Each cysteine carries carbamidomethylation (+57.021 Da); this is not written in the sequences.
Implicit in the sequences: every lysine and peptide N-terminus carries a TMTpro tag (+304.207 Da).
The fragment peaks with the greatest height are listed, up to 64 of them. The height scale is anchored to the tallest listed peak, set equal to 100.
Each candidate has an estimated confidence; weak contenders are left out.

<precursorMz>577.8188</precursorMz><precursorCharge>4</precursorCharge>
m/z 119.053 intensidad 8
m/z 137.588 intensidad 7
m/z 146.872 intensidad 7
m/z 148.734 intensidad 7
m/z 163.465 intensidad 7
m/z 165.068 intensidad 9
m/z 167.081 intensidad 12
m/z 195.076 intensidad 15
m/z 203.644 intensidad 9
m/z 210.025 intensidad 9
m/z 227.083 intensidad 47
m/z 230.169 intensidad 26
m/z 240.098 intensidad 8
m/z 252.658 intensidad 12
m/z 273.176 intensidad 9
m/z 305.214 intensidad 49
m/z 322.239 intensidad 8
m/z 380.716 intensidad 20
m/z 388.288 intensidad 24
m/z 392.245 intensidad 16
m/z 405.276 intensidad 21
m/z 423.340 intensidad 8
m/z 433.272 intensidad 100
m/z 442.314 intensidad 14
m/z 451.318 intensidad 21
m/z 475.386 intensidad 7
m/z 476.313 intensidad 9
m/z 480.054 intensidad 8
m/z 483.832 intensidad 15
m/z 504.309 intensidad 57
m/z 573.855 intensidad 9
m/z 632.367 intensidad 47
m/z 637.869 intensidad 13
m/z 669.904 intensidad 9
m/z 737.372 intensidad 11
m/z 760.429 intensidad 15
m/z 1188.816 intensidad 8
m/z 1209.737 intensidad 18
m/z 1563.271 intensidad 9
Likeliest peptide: QAQQM(+15.99)QENM(+15.99)KK
Confidence: 99%
Close rivals: none found
Mods: oxidation on M5 and oxidation on M9
Calculated monoisotopic mass: 2307.2497 Da
Matched intensity: 49%
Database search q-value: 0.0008
Residues whose order the peaks leave open: M5-M9
Identified fragments: 433.27: b1, 504.31: b2, 305.21: intact tag, 632.37: b3, 405.28: a1, 451.32: y1, 1209.74: y5-CH4SO, 760.43: b4, 442.31: y2^2, 476.31: a2

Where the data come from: The protease here was trypsin. For these measurements the instrument was Orbitrap Exploris 480. Fragment peaks have been charge-reduced to 1+ wherever their charge could be determined.